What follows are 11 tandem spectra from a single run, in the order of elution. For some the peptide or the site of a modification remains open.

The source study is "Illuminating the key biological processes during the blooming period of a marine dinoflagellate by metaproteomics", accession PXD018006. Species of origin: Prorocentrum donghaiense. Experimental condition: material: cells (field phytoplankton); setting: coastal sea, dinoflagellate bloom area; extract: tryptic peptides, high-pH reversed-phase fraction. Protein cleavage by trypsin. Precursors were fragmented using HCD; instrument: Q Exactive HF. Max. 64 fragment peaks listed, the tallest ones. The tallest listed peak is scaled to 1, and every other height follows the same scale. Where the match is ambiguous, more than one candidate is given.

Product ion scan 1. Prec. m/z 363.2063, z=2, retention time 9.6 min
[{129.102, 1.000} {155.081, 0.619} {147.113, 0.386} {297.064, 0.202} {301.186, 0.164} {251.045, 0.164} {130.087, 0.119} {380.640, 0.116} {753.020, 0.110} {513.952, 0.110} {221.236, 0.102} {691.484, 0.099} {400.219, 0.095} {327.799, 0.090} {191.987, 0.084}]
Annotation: 129.102 (y_1-H2O), 130.087 (y_1-NH3), 147.113 (y_1), 155.081 (b_2), 301.186 (y_3)
Candidate: GPGRGPGK
Match confidence: outside chance

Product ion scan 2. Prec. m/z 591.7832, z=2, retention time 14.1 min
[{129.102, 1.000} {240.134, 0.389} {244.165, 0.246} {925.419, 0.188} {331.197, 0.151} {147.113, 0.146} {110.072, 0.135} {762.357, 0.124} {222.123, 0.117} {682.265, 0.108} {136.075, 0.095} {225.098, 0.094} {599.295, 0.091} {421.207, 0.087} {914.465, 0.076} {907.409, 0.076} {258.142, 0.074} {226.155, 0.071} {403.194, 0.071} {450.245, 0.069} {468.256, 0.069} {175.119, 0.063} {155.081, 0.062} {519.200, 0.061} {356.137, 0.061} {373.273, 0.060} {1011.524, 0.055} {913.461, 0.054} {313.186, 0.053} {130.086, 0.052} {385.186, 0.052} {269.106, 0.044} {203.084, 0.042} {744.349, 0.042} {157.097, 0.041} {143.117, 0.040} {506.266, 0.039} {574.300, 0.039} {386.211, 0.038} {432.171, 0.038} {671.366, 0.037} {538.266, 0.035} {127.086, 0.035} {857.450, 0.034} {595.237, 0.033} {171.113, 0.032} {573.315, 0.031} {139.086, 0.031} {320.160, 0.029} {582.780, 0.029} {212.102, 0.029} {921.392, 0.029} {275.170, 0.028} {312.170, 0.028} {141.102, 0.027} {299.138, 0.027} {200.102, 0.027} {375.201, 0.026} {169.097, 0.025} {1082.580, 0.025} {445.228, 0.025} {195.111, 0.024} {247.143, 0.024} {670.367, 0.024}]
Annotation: 110.072 (imm. H), 129.102 (y_1-H2O), 130.086 (y_1-NH3), 136.075 (imm. Y), 147.113 (y_1), 225.098 (internal HS), 226.155 (y_2-H2O), 240.134 (b_2-H2O), 244.165 (y_2), 258.142 (b_2), 269.106 (internal MH), 313.186 (y_3-H2O), 331.197 (y_3), 356.137 (internal MHS), 403.194 (b_3-H2O), 421.207 (b_3), 432.171 (internal YMH), 450.245 (y_4-H2O), 468.256 (y_4), 519.200 (internal YMHS), 582.780 (p-H2O 2+), 599.295 (y_5), 744.349 (y_6-H2O), 762.357 (y_6), 907.409 (y_7-H2O), 921.392 (b_7-H2O), 925.419 (y_7)
Candidate: EKYYMHSPK
Match confidence: secure
Modifications: none
Intensity explained: 70%

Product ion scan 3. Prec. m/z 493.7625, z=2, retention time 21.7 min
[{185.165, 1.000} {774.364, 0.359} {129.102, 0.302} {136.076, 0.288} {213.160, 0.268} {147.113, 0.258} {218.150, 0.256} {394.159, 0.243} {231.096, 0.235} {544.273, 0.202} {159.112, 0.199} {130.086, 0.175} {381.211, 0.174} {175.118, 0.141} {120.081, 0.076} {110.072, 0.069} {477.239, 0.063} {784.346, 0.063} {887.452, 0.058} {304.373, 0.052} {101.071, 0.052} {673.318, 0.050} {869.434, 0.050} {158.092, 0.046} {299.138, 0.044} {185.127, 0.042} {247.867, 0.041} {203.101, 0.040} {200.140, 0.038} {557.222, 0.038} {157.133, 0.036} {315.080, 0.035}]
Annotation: 129.102 (y_1-H2O), 130.086 (y_1-NH3), 136.076 (imm. Y), 147.113 (y_1), 185.165 (a_2), 200.140 (y_2-H2O), 203.101 (internal TE-CO), 213.160 (b_2), 218.150 (y_2), 231.096 (internal TE), 381.211 (y_3), 394.159 (internal TEY), 544.273 (y_4), 557.222 (internal TEYY), 673.318 (y_5), 774.364 (y_6), 869.434 (y_7-H2O), 887.452 (y_7)
Candidate: VLTEYYAK
Match confidence: secure
Modifications: none
Intensity explained: 81%

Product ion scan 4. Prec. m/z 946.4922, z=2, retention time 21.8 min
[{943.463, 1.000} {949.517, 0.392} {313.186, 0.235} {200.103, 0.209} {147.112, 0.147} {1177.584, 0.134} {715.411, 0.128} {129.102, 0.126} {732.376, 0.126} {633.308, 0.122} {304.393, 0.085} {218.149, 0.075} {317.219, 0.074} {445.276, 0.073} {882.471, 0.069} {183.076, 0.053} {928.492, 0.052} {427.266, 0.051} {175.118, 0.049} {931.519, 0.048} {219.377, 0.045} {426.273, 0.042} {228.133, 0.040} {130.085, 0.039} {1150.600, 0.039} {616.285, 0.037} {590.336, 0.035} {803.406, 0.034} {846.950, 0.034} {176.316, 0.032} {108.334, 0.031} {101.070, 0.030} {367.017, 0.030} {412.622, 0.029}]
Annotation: 101.070 (imm. Q), 129.102 (y_1-H2O), 130.085 (y_1-NH3), 147.112 (y_1), 183.076 (b_2-NH3), 200.103 (b_2), 218.149 (y_2), 228.133 (internal VQ), 313.186 (b_3), 317.219 (y_3), 426.273 (b_4), 427.266 (y_4-H2O), 445.276 (y_4), 633.308 (internal PHGNVQ), 715.411 (y_7), 846.950 (y_15 2+), 943.463 (b_8), 949.517 (y_9), 1177.584 (b_10)
Candidate: AQLLMDRDPHGNVQVAK
Match confidence: secure
Modifications: none
Intensity explained: 80%

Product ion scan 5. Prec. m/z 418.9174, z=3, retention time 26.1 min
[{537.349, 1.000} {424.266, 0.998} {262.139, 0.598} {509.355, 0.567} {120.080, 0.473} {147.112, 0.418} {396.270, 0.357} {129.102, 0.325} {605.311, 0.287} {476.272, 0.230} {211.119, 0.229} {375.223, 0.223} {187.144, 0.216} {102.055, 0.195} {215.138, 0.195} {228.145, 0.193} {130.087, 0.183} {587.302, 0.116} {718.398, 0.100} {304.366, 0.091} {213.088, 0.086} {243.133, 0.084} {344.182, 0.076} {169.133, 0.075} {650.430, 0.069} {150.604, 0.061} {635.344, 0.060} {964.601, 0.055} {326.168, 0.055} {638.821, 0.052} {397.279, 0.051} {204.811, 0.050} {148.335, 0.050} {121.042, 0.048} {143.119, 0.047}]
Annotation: 102.055 (imm. E), 129.102 (y_1-H2O), 130.087 (y_1-NH3), 147.112 (y_1), 262.139 (y_2), 326.168 (internal ETL-H2O), 344.182 (internal ETL), 375.223 (y_3), 509.355 (a_5), 537.349 (b_5), 718.398 (y_6)
Candidate: GRILPETLIDK
Match confidence: favoured

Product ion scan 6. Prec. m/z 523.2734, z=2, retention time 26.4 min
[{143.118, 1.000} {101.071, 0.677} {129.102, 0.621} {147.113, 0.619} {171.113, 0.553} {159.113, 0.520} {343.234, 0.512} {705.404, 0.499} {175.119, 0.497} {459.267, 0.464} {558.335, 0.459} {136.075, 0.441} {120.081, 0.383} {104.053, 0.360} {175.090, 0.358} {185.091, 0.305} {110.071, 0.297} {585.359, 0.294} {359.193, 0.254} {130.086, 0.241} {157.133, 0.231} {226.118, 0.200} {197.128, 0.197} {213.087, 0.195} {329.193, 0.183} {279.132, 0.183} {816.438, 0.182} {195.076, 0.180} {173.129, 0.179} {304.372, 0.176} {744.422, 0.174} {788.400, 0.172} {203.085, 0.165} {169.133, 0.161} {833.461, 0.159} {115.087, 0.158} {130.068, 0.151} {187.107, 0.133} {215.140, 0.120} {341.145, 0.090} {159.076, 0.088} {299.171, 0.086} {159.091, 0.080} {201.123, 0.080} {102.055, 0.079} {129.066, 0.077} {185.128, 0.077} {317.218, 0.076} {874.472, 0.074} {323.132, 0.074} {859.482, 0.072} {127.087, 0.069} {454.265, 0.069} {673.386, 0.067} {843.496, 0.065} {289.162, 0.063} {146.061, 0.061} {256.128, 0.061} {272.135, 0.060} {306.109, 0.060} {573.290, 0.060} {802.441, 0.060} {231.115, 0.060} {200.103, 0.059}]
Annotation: 101.071 (imm. Q), 120.081 (imm. F), 175.119 (y_1), 185.091 (a_2), 195.076 (b_2-H2O), 213.087 (b_2), 272.135 (y_2-NH3), 289.162 (y_2), 323.132 (b_3-H2O), 341.145 (b_3), 459.267 (y_4), 558.335 (y_5), 705.404 (y_6), 816.438 (y_7-NH3), 833.461 (y_7)
Candidate: DPQFVGINR
Match confidence: probable
Modifications: none
Intensity explained: 30%

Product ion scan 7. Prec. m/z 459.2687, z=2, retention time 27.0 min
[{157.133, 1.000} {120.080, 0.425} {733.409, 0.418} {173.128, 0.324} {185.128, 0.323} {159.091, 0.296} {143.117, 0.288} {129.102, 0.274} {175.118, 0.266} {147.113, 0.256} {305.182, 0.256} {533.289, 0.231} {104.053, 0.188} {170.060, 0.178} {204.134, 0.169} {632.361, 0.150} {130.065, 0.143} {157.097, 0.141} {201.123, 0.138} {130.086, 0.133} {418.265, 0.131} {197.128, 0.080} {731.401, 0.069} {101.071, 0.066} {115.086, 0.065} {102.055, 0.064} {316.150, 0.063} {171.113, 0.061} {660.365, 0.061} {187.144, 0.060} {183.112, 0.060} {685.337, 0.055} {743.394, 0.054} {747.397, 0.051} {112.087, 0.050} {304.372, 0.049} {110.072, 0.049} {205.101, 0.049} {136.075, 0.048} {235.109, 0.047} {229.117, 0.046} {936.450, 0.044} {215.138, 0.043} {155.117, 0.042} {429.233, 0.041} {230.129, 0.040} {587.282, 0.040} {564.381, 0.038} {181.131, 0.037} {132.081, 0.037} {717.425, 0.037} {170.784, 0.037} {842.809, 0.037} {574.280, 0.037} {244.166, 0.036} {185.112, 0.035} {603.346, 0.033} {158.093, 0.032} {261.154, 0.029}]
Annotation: no assignments
Candidate: no peptide assigned

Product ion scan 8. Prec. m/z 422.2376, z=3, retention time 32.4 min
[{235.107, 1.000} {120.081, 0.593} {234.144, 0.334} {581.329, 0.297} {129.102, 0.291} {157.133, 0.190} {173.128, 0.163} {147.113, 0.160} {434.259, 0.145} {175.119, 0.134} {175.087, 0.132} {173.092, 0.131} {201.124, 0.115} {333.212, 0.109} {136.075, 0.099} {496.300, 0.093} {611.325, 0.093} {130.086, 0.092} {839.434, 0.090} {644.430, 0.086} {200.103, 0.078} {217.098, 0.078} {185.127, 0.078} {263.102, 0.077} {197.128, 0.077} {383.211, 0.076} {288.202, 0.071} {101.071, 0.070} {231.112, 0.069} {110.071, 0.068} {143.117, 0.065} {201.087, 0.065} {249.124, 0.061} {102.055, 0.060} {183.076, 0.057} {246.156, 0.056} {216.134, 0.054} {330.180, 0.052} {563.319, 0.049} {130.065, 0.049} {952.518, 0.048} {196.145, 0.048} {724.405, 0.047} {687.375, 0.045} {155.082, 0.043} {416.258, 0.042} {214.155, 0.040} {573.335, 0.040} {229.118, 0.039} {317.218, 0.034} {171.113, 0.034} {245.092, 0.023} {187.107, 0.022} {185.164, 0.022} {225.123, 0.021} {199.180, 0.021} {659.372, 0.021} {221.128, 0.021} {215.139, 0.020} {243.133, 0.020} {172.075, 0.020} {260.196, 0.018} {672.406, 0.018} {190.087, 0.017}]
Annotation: 101.071 (imm. Q), 110.071 (imm. H), 157.133 (a_2), 175.119 (y_1), 185.127 (b_2), 246.156 (y_2), 383.211 (y_3), 496.300 (y_4), 611.325 (y_5), 724.405 (y_6), 839.434 (y_7), 952.518 (y_8)
Candidate: LAQLDLDLHAR
Match confidence: secure
Modifications: none
Intensity explained: 16%

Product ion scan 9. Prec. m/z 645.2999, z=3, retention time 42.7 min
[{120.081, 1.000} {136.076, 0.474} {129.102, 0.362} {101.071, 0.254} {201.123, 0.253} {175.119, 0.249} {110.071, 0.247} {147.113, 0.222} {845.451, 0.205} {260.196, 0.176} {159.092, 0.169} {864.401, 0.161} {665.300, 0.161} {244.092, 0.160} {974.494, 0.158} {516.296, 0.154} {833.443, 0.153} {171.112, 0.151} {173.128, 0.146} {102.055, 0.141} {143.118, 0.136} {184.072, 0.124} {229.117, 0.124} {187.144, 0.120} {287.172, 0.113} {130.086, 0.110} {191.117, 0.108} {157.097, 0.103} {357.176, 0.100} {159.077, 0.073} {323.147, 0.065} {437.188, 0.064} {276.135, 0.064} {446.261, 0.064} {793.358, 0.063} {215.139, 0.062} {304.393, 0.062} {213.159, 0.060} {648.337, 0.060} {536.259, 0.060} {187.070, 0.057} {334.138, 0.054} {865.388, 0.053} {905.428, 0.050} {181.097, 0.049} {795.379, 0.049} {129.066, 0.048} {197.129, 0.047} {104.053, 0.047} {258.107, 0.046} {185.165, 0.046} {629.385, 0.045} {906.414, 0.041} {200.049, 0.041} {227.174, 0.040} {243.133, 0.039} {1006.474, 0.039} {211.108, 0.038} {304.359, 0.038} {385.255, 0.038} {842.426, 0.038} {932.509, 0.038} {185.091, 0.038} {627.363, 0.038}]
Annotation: 101.071 (imm. Q), 102.055 (imm. E), 104.053 (imm. M), 110.071 (imm. H), 120.081 (imm. F), 129.102 (y_1-H2O), 130.086 (y_1-NH3), 147.113 (y_1), 258.107 (internal AGE), 260.196 (y_2), 323.147 (b_3), 357.176 (internal VEQ), 437.188 (b_4), 446.261 (y_4), 536.259 (b_5), 648.337 (y_6), 665.300 (b_6), 793.358 (b_7), 795.379 (y_7), 864.401 (b_8), 905.428 (y_8-H2O), 906.414 (y_8-NH3)
Candidate: NAHNVEQAFQM(ox)MAGEIK
Match confidence: probable
Next best: NAHNVEQAFQMM(ox)AGEIK, outside chance
Modifications: oxidation on M11
Intensity explained: 45%

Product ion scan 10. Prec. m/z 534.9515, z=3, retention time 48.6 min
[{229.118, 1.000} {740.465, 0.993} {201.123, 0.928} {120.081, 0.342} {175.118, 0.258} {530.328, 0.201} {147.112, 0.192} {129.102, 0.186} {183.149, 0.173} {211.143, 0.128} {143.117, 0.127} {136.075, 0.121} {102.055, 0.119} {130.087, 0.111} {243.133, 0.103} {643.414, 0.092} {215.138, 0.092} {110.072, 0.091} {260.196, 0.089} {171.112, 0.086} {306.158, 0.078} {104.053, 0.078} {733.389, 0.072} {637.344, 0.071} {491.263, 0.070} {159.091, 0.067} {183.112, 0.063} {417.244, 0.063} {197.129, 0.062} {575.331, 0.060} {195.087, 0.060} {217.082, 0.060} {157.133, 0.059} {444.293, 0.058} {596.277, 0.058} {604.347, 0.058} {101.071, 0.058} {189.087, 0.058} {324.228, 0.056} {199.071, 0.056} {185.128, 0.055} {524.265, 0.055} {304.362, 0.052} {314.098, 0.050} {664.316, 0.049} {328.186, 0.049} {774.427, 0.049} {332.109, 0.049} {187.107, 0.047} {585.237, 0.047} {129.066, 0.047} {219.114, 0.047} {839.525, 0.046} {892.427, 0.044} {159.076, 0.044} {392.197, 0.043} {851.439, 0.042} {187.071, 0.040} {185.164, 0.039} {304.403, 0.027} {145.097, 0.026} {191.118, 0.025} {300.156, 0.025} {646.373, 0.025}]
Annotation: 102.055 (imm. E), 104.053 (imm. M), 129.102 (y_1-H2O), 130.087 (y_1-NH3), 147.112 (y_1), 215.138 (a_2), 243.133 (b_2), 392.197 (y_3), 491.263 (y_4), 604.347 (y_5), 733.389 (y_6)
Candidate: LEASGELAVEIVNMK
Match confidence: probable
Modifications: none
Intensity explained: 15%

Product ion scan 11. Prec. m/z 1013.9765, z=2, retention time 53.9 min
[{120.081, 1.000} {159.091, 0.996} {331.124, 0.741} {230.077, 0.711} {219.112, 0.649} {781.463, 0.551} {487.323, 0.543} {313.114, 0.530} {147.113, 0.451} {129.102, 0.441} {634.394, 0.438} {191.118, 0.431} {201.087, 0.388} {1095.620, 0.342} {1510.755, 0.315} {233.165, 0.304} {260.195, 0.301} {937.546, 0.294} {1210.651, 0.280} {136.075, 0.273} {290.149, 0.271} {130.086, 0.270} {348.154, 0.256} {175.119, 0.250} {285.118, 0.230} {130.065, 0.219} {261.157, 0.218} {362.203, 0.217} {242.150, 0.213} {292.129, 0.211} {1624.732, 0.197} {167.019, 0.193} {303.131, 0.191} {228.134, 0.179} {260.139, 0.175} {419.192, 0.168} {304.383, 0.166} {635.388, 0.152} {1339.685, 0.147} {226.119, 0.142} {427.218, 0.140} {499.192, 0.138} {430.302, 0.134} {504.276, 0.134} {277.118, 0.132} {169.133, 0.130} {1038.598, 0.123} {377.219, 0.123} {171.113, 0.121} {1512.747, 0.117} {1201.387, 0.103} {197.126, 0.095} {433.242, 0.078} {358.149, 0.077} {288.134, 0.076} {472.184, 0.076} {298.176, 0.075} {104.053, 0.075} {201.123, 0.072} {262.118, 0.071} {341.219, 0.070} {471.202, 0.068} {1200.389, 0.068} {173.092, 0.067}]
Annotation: 120.081 (imm. F), 129.102 (y_1-H2O), 130.086 (y_1-NH3), 147.113 (y_1), 159.091 (imm. W), 171.113 (internal GL), 228.134 (internal GGL), 230.077 (b_2), 260.139 (internal TW-CO), 260.195 (y_2), 262.118 (internal FGG), 288.134 (internal TW), 303.131 (a_3), 313.114 (b_3-H2O), 331.124 (b_3), 341.219 (internal GGLL), 358.149 (internal WGN), 430.302 (y_4), 487.323 (y_5), 499.192 (b_4-H2O), 634.394 (y_6), 781.463 (y_7), 937.546 (y_9), 1038.598 (y_10), 1095.620 (y_11), 1210.651 (y_12), 1339.685 (y_13), 1510.755 (y_15)
Candidate: DNTWGNEDGTGVFFGGLLK
Match confidence: secure
Modifications: none
Intensity explained: 59%